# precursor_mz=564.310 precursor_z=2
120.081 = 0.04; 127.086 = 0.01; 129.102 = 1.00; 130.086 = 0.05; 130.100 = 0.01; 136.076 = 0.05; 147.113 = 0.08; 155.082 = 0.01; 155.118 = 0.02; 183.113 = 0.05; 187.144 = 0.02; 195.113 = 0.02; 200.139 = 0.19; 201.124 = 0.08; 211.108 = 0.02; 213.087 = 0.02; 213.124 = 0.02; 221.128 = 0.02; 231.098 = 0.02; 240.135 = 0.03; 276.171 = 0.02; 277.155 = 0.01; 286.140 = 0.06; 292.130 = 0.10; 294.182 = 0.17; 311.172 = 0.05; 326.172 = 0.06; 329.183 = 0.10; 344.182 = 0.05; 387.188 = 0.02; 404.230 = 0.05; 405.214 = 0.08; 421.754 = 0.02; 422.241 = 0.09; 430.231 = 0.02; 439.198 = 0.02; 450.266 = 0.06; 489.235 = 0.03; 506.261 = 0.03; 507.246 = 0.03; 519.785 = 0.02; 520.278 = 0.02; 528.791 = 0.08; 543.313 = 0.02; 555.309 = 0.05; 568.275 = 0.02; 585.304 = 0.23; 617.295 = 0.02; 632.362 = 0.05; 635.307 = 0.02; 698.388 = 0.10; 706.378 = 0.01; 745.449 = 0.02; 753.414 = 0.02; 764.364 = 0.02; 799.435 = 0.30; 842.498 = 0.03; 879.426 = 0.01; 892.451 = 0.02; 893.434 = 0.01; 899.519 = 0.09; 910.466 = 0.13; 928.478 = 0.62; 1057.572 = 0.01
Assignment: AKETIYQFK (confidence 99%)
Protein: Glutathione peroxidase (Fjoh_2944, A5FFP8) | Residues: 36-44 | Organism: Flavobacterium johnsoniae | Measured neutral mass: 1126.605 Da | Specificity: one end was not made by the enzyme
Interpreted peaks: 120.08 [imm. F], 129.10 [y1-H2O], 130.09 [y1-NH3], 136.08 [imm. Y], 147.11 [y1], 183.11 [b2-NH3], 200.14 [b2], 213.09 [internal ET-H2O], 231.10 [internal ET], 276.17 [y2-H2O], 277.16 [y2-NH3], 292.13 [internal YQ], 294.18 [y2], 311.17 [b3-H2O], 326.17 [internal ETI-H2O], 329.18 [b3], 344.18 [internal ETI], 404.23 [y3-H2O], 405.21 [y3-NH3], 422.24 [y3], 430.23 [b4], 439.20 [internal YQF], 506.26 [internal TIYQ], 507.25 [internal ETIY], 519.79 [y8-H2O 2+], 520.28 [y8-NH3 2+], 528.79 [y8 2+], 543.31 [b5], 555.31 [precursor-H2O 2+], 568.28 [y4-NH3], 585.30 [y4], 698.39 [y5], 706.38 [b6], 799.44 [y6], 910.47 [y7-H2O], 928.48 [y7]

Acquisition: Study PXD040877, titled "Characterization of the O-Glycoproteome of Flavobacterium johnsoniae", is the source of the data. The sample analysed here came from Flavobacterium johnsoniae UW101. Sample details: strain: UW101; extract: SDS-PAGE gel bands, trypsin digest. The protease here was trypsin. The instrument in this experiment was Orbitrap Fusion Lumos.